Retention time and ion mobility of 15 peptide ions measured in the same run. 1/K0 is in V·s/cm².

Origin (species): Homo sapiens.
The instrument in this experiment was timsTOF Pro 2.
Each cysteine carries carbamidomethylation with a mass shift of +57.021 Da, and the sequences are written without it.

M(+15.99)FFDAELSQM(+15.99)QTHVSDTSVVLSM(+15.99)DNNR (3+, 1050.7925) RT 73.5 min; 1/K0 = 1.239
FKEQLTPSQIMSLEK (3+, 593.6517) RT 67.3 min; 1/K0 = 0.884
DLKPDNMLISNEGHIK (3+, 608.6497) RT 57.2 min; 1/K0 = 0.948
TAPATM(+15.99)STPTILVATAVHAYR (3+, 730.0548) RT 73.3 min; 1/K0 = 1.046
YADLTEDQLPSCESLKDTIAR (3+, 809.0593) RT 70.9 min; 1/K0 = 0.992
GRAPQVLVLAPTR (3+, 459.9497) RT 55.2 min; 1/K0 = 0.853
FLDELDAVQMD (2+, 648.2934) RT 86.8 min; 1/K0 = 0.950
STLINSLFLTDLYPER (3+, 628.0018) RT 99.8 min; 1/K0 = 0.882
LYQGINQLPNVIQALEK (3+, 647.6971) RT 94.1 min; 1/K0 = 0.921
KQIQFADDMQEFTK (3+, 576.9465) RT 61.6 min; 1/K0 = 0.858
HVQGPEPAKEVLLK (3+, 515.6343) RT 41.4 min; 1/K0 = 0.873
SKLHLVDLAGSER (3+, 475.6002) RT 47.7 min; 1/K0 = 0.813
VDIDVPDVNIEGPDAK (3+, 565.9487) RT 75.0 min; 1/K0 = 0.826
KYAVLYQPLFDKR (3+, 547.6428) RT 59.7 min; 1/K0 = 0.890
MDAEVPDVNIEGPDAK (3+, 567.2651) RT 65.9 min; 1/K0 = 0.861